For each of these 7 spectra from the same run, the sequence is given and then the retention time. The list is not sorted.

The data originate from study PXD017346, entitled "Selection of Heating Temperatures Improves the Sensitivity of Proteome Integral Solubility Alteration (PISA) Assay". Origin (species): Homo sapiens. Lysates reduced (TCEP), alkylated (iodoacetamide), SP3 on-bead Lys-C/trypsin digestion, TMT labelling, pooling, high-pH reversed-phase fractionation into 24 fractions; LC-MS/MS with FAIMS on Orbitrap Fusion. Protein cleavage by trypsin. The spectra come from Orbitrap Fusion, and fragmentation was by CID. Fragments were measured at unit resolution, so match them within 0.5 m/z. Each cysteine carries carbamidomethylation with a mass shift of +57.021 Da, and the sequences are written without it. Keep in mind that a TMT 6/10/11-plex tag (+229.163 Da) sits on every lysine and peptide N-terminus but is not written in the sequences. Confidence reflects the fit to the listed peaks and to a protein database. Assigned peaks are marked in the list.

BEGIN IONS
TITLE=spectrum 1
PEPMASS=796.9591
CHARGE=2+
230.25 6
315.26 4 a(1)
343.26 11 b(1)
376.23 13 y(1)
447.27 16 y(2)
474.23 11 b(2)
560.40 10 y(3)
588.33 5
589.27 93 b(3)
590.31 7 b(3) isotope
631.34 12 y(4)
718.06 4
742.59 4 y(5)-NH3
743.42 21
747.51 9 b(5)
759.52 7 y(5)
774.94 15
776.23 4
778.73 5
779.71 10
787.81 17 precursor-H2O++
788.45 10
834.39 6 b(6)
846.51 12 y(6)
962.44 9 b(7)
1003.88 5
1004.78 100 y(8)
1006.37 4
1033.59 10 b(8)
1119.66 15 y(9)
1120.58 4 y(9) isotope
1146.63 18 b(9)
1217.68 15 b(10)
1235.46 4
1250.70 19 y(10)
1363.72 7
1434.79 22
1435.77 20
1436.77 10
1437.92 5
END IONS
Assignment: LMDGTSQALAK
How sure: very strong
Elution time: 18.4 minutes

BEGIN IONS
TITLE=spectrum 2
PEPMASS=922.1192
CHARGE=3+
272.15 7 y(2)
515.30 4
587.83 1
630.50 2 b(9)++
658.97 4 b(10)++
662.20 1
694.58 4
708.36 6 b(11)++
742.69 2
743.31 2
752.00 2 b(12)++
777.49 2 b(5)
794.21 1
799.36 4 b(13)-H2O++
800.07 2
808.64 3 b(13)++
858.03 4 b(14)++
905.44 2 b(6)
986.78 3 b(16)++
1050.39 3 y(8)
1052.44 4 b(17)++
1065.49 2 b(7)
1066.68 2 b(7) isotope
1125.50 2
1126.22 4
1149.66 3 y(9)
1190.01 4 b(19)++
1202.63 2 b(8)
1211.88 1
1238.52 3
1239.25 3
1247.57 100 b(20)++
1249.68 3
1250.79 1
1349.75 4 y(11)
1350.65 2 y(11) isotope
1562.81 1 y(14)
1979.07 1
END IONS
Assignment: IGDYVQCHGGVSLVEQMFQDPR
How sure: very strong
Elution time: 49.6 minutes

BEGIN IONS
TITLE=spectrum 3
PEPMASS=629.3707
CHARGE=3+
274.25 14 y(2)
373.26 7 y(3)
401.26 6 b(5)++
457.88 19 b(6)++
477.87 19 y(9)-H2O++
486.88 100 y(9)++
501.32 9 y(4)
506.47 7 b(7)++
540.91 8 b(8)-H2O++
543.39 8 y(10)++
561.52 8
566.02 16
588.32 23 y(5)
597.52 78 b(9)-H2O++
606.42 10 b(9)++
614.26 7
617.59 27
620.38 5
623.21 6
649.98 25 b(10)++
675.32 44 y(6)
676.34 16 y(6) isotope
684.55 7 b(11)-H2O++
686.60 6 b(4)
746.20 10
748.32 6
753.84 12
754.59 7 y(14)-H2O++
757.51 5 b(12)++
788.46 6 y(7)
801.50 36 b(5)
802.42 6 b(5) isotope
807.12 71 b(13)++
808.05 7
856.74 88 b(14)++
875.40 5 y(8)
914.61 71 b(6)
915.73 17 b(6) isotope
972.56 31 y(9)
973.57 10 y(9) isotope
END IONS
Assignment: MVLLDLPSISSQVVR
How sure: very strong
Elution time: 59.6 minutes

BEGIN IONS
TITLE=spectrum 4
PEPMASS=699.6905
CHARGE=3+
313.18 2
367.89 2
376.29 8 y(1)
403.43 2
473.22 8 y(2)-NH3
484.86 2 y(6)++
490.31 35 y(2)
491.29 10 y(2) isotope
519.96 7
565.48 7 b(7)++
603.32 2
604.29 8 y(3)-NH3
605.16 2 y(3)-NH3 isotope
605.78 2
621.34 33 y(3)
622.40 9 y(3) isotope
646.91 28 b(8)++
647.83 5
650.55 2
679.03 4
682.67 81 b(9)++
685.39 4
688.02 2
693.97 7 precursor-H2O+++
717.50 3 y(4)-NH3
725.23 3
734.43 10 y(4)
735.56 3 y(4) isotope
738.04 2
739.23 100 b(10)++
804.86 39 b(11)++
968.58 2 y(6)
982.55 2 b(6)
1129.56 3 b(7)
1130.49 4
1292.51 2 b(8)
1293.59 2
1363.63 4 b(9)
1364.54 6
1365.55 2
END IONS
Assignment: SDLYNCFYAIMNK
How sure: very strong
Elution time: 52.6 minutes

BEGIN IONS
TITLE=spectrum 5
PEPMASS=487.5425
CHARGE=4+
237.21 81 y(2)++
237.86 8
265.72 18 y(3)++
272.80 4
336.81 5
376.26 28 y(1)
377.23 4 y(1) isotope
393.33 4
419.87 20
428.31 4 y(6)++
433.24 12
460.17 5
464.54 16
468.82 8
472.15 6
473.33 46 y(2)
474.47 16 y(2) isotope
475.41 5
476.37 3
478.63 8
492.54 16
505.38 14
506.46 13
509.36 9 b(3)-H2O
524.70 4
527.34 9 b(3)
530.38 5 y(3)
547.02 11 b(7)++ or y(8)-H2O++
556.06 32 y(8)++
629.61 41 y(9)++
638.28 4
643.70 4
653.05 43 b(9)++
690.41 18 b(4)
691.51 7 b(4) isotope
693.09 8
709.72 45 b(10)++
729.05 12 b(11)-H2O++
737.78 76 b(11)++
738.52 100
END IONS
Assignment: LPSYFVRPDLGPK
How sure: very strong
Elution time: 35.8 minutes

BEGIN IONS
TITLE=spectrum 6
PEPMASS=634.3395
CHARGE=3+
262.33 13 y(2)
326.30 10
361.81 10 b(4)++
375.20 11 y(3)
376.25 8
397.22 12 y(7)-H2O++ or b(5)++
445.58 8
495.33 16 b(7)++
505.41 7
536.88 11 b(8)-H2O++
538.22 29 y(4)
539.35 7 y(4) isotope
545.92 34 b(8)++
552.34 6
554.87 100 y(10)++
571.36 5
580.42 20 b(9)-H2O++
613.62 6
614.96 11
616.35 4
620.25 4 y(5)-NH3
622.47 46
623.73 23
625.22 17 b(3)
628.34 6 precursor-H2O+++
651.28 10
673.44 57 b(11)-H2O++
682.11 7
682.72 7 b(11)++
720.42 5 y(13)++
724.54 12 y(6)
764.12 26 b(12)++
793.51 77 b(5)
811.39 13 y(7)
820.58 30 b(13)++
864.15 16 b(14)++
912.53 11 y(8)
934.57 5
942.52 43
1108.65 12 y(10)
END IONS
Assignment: TMYPAPVTSSVYLSR
How sure: very strong
Elution time: 25.8 minutes

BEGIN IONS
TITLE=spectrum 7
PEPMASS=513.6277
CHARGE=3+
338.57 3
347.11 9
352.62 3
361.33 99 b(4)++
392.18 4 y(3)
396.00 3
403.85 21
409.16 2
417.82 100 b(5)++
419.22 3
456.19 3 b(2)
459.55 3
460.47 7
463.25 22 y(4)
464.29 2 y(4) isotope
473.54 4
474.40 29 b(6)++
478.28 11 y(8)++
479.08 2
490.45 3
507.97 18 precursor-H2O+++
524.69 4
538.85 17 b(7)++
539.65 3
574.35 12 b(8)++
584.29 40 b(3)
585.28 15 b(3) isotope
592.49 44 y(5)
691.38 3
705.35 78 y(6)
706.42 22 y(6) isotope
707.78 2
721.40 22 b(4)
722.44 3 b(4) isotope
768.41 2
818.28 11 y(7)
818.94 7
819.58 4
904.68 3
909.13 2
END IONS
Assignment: LLQHLLEACGR
How sure: very strong
Elution time: 30.7 minutes